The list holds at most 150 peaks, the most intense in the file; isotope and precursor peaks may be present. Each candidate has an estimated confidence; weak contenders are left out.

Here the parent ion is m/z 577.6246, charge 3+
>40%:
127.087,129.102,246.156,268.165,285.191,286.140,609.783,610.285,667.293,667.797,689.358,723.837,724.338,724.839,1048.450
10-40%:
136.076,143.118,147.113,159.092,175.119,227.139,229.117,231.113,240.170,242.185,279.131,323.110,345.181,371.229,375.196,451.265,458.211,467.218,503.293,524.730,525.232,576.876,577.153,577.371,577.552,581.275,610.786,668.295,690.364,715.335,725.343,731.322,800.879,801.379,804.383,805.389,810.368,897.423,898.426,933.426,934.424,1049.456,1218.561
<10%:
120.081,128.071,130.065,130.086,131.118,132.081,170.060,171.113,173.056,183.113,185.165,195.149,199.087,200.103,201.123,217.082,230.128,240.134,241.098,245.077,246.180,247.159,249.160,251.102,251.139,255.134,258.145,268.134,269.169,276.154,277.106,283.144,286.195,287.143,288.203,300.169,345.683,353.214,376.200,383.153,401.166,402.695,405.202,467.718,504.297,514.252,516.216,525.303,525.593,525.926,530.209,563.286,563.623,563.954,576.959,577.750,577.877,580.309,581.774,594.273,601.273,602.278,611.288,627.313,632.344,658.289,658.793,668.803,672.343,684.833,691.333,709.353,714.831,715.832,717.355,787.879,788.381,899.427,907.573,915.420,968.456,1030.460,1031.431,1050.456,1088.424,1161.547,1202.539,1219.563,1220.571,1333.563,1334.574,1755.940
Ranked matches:
1) (carb)-LKLDGLDEDGEKEAR (firm)
PTMs: carbamylation on the N-terminus; Elemental formula: C71H119N21O29; Calculated monoisotopic mass: 1729.8483 Da; Error: +2.1 ppm; Cleavages seen: 14 of 14; From protein: Alpha-2-macroglobulin receptor-associated protein (LRPAP1, P30533); Location: 96-110; Species: Homo sapiens; Order taken from the database: none
Peaks accounted for: 175.119 (y1), 246.156 (y2), 375.196 (y3), 503.293 (y4), 632.344 (y5), 689.358 (y6), 345.181 (y6^2), 804.383 (y7), 402.695 (y7^2), 933.426 (y8), 467.218 (y8^2), 1048.450 (y9), 524.730 (y9^2), 1161.547 (y10), 581.275 (y10^2), 1218.561 (y11), 609.783 (y11^2), 667.293 (y12^2), 723.837 (y13^2), 787.879 (y14^2), 525.593 (y14^3), 285.191 (b2), 915.420 (y8-18), 458.211 (y8-18^2), 1031.431 (y9-17), 516.216 (y9-17^2), 601.273 (y11-17^2), 658.289 (y12-18^2), 714.831 (y13-18^2), 268.165 (b2-17), 129.102 (a1), 143.118 (internal GL-28), 171.113 (internal GL), 173.056 (internal DG), 201.123 (internal LD-28), 217.082 (internal DE-28), 229.117 (internal LD), 240.134 (internal EK-18), 242.185 (internal KL), 245.077 (internal DE), 258.145 (internal EK), 286.140 (internal LDG), 401.166 (internal DGLD), 247.159 (y2 13C), 269.169 (b2-17 13C), 286.195 (b2 13C), 287.143 (internal LDG 13C), 345.683 (y6^2 13C), 376.200 (y3 13C), 467.718 (y8^2 13C), 504.297 (y4 13C), 525.232 (y9^2 13C), 525.926 (y14^3 13C), 581.774 (y10^2 13C), 610.285 (y11^2 13C), 610.786 (y11^2 13C2), 611.288 (y11^2 13C3), 658.793 (y12-18^2 13C), 667.797 (y12^2 13C), 668.295 (y12^2 13C2), 668.803 (y12^2 13C3), 690.364 (y6 13C), 715.335 (y13-18^2 13C), 715.832 (y13-18^2 13C2), 724.338 (y13^2 13C), 724.839 (y13^2 13C2), 725.343 (y13^2 13C3), 788.381 (y14^2 13C), 805.389 (y7 13C), 934.424 (y8 13C), 1049.456 (y9 13C), 1050.456 (y9 13C2), 1219.563 (y11 13C)

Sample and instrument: Sample organism: Homo sapiens. Sample details: strain: LoVo. Protease for the digest: trypsin. Fragmentation was carried out by HCD.